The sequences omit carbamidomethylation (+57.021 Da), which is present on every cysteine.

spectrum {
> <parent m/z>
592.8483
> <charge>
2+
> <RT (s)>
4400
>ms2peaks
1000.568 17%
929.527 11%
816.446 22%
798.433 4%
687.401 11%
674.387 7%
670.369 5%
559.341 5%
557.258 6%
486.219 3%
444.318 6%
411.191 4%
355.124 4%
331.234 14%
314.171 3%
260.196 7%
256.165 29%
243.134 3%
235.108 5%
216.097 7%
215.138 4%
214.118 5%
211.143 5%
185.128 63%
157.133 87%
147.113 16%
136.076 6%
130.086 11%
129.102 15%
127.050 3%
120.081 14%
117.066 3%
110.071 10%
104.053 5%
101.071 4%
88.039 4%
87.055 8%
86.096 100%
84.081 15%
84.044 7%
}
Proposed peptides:
* ALALEQDIALK, probability 99%
Mods: none; Molecular formula: C53H93N13O17; Monoisotopic mass: 1183.6812 Da; Precursor error: +0.7 ppm; Explained intensity: 83%; Bond coverage: 9 of 10; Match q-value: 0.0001
Ion assignments:
* 84.04 = imm E-H2O
* 84.08 = imm K-NH3
* 86.10 = imm L/I
* 88.04 = imm D
* 101.07 = imm Q
* 129.10 = y1-H2O
* 130.09 = y1-NH3
* 147.11 = y1
* 157.13 = a2
* 185.13 = b2
* 215.14 = LE-CO internal
* 243.13 = LE internal
* 256.17 = b3
* 260.20 = y2
* 314.17 = ALE internal
* 331.23 = y3
* 444.32 = y4
* 486.22 = LEQD internal
* 559.34 = y5
* 687.40 = y6
* 798.43 = y7-H2O
* 816.45 = y7
* 929.53 = y8
* 1000.57 = y9

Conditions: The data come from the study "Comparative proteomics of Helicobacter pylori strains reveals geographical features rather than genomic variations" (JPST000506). Sample details: organism: Helicobacter pylori. The digest was prepared with trypsin.